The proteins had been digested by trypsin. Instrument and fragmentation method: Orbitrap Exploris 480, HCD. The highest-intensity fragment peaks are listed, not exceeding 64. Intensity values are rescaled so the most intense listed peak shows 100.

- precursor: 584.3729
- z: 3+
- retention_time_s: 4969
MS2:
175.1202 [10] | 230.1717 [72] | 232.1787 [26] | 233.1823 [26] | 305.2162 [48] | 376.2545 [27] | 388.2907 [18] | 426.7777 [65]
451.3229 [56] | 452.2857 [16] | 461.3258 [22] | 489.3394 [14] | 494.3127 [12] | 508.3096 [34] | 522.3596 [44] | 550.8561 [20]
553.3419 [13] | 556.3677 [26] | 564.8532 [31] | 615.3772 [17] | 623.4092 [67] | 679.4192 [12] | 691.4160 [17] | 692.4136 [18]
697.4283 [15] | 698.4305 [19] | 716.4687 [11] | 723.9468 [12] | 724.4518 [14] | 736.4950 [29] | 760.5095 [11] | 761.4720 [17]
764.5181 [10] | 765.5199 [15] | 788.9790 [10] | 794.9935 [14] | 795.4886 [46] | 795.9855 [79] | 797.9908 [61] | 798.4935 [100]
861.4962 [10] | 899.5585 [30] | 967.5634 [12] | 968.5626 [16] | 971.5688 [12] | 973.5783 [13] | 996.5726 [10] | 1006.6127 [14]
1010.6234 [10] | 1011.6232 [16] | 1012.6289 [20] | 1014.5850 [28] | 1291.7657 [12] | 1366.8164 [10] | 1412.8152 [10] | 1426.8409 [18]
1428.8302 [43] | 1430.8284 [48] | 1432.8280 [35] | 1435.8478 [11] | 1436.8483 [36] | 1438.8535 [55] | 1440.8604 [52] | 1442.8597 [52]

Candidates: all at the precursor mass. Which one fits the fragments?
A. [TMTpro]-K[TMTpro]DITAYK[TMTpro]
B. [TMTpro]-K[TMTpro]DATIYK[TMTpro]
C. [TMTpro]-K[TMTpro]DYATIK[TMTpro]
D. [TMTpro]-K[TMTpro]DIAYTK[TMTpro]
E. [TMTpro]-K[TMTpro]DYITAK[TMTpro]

Pick E, [TMTpro]-K[TMTpro]DYITAK[TMTpro]. How many b and y ions does each candidate match? 4 for A, 4 for B, 6 for C, 4 for D and 10 for E.

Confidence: 95%
Peaks accounted for: y1 +K[TMTpro] at 451.3229, y2 +A at 522.3596, y3 +T at 623.4092, y4 +I at 736.4950, y5 +Y at 899.5585, y6 +D at 1014.5850, b2²⁺ +[TMTpro]-K[TMTpro]D at 426.7777, b3²⁺ +Y at 508.3096, b4²⁺ +I at 564.8532, b5²⁺ +T at 615.3772, y6-H2O at 996.5726, tag ion at 305.2162